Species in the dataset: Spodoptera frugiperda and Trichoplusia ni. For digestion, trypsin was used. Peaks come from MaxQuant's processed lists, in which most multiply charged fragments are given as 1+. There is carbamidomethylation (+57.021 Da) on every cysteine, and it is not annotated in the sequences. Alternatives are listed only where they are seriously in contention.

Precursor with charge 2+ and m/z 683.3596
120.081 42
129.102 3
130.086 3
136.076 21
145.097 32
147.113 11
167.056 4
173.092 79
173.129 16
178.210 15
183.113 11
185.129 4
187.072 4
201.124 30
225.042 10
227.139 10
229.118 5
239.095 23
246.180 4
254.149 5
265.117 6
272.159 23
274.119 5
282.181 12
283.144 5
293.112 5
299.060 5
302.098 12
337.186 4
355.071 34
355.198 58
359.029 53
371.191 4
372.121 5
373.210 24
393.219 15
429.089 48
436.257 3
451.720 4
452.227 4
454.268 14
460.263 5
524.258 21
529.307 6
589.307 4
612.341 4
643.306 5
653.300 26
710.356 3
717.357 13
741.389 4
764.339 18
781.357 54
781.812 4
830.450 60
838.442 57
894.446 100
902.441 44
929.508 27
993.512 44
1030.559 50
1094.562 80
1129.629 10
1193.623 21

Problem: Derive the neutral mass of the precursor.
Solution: A neutral mass of 1364.705 Da follows from (m/z − 1.00728) × 2.

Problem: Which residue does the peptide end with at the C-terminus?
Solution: Lysine, written K.

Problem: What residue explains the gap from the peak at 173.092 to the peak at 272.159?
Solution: Observed 99.067, residue mass 99.068, matched to valine (V).

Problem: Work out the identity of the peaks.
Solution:
147.113 → y1+
246.180 → y2+
393.219 → y3+
524.258 → y4+
653.300 → y5+
781.357 → y6+
894.446 → y7+
993.512 → y8+
1094.562 → y9+
1193.623 → y10+
173.092 → b2+
272.159 → b3+
373.210 → b4+
129.102 → y1-H2O+
130.086 → y1-NH3+
460.263 → y4-CH4SO+
589.307 → y5-CH4SO+
717.357 → y6-CH4SO+
764.339 → y6-NH3+
830.450 → y7-CH4SO+
929.508 → y8-CH4SO+
1030.559 → y9-CH4SO+
1129.629 → y10-CH4SO+
254.149 → b3-H2O+
355.198 → b4-H2O+
454.268 → b5-H2O+
145.097 → a2+
173.129 → int. VT-CO
183.113 → int. VT-H2O
201.124 → int. VT
371.191 → int. LQE

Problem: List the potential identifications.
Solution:
#1 TAVTVLQEMM[Oxidation]VK, 95%

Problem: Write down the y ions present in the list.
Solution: y1, y2, y3, y4, y5, y6, y7, y8, y9 and y10.

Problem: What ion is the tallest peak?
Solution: Identity of m/z 894.446: y7+ - the last 7 residues (LQEMMVK), charge 1+.

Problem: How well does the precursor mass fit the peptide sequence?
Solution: Calculated m/z 683.3595 implies an error of +0.2 ppm.